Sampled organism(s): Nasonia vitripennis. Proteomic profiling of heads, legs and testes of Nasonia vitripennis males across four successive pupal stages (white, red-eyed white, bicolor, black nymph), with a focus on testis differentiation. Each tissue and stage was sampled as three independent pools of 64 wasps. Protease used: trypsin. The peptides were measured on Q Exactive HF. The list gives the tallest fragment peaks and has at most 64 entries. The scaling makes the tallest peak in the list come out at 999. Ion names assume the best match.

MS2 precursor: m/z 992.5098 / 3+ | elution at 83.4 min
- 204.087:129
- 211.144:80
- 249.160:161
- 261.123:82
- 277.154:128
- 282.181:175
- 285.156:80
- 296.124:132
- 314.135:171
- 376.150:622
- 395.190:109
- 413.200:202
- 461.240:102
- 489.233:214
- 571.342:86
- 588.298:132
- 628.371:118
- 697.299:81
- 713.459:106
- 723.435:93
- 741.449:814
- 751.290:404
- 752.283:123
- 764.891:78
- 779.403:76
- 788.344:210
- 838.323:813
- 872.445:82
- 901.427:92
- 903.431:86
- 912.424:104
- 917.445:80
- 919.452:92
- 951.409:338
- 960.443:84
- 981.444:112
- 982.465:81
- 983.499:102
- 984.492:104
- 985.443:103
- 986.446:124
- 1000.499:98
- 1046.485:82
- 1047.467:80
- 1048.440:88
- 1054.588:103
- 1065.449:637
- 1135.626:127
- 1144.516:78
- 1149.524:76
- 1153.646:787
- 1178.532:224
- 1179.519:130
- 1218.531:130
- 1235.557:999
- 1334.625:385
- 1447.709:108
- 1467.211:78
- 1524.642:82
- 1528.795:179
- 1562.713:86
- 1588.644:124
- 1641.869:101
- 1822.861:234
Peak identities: y6 at 751.290, y6(2+) at 376.150, y7 at 838.323, y8 at 951.409, y9 at 1065.449, y10 at 1178.532, y11 at 1235.557, y12 at 1334.625, y13 at 1447.709, y14 at 1562.713, y16 at 1822.861, b5 at 571.342, b6 at 628.371, b7 at 741.449, b10 at 1054.588, b11 at 1153.646, b14 at 1528.795, b14(2+) at 764.891, b15 at 1641.869, y11-NH3 at 1218.531, b7-H2O at 723.435, b11-H2O at 1135.626, a7 at 713.459, int(IP) at 211.144, int(PY) at 261.123, int(GLN) at 285.156, int(PDT-H2O) at 296.124, int(PDT) at 314.135, int(PDTV) at 413.200, int(TVPY) at 461.240, int(PYDI) at 489.233, int(PYDIV) at 588.298
Sequence: SKLELGIPDTVPYDIVGLNLSGC(+57.02)EEEK
Assignment confidence: high
Elemental formula: C130H211N31O46S
Mass error: +7.7 ppm
Matched intensity: 72%
Bond coverage: 14 of 26
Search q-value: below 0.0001
Protein match: N-acetyl-D-glucosamine kinase (100122843, A0A7M7LJR5)
Protein positions: 76-102
Taxon: Nasonia vitripennis
Neutral mass: 2974.508 Da